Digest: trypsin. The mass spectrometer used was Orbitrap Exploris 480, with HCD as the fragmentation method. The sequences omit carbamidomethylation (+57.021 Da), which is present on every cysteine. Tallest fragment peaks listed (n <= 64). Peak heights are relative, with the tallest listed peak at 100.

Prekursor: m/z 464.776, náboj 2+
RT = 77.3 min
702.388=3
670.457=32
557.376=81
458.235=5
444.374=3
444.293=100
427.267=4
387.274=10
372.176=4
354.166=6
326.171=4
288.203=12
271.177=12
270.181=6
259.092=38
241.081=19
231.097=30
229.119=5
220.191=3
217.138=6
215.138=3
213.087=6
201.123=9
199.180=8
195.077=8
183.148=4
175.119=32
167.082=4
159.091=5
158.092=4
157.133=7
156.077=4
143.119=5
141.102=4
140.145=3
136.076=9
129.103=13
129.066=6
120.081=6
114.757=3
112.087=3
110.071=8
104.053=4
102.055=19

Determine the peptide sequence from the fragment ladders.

Given a precursor m/z of 464.776 and a charge of 2+, the neutral mass equals 927.537 Da.

y ions in order from the C-terminus, measured from water plus a proton (19.018):
y1 175.119: +156.101 = R
y2 288.203: +113.084 = L/I
y3 387.274: +99.071 = V
y4 444.293: +57.019 = G
y5 557.376: +113.083 = L/I
y6 670.457: +113.081 = L/I
From the last y ion to the whole peptide (MH+): 258.09 = perhaps E + E

b ladder from the N-terminus, baseline proton = 1.007:
b2 259.092: +258.085 = perhaps E + E
b3 372.176: +113.084 = L/I

Partial sequence: [258.085]LLGVLR. I and L are not distinguished.

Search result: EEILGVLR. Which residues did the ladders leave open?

The gap of 258.085 is EE, calculated 258.085.
Total: 927.539 Da calculated, 927.537 Da from the precursor.

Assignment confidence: 0.99
Annotation: 444.293 y4 | 557.376 y5 | 259.092 b2 | 670.457 y6 | 175.119 y1 | 231.097 a2 | 241.081 b2-H2O | 102.055 a1 | 271.177 y2-NH3 | 288.203 y2 | 387.274 y3 | 270.181 internal LGV | 354.166 b3-H2O | 158.092 y1-NH3 | 427.267 y4-NH3 | 372.176 b3 | 112.087 imm R-NH3